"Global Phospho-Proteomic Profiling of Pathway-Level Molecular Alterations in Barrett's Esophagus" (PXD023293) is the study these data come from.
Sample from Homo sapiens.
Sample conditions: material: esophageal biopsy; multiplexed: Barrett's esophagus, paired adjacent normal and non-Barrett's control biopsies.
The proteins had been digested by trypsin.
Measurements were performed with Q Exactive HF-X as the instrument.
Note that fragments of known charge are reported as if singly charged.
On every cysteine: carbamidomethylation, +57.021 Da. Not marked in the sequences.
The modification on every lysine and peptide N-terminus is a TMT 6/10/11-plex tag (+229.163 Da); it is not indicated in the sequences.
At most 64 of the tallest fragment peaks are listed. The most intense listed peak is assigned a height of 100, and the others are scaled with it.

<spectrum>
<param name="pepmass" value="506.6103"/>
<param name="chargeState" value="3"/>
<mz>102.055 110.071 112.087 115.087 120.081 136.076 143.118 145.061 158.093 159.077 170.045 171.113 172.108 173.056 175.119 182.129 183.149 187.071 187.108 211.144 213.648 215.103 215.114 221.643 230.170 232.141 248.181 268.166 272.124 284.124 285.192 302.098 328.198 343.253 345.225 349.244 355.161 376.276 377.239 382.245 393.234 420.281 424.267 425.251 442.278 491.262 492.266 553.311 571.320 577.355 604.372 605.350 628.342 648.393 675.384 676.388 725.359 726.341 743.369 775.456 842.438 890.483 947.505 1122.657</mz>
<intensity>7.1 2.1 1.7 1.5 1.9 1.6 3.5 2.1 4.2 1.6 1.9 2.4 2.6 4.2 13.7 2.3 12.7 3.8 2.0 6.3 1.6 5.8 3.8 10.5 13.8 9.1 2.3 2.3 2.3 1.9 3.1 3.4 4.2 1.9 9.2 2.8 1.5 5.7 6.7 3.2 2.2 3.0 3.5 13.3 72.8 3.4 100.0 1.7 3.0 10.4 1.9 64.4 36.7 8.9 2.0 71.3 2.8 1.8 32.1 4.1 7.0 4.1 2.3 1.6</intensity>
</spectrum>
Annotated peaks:
y1 +R	175.119
y2 +G	232.141
y3 +L	345.225
y4 +P	442.278
y4^2+	221.643
y5 +E	571.320
b3 +EFV	605.350
b6 +LND	947.505
y1-NH3	158.093
y2-NH3	215.114
y3-NH3	328.198
y4-H2O	424.267
y4-NH3	425.251
y5-H2O	553.311
a3	577.355
int PLG	268.166
Imm-E	102.055
Imm-R-NH3	112.087
Imm-F	120.081
tag ion	230.170
Top candidate: EFVLNDEPLGR
Probability: 0.70
Also possible: EFVLNDELPGR 0.05
The order of two neighbouring residues is in doubt.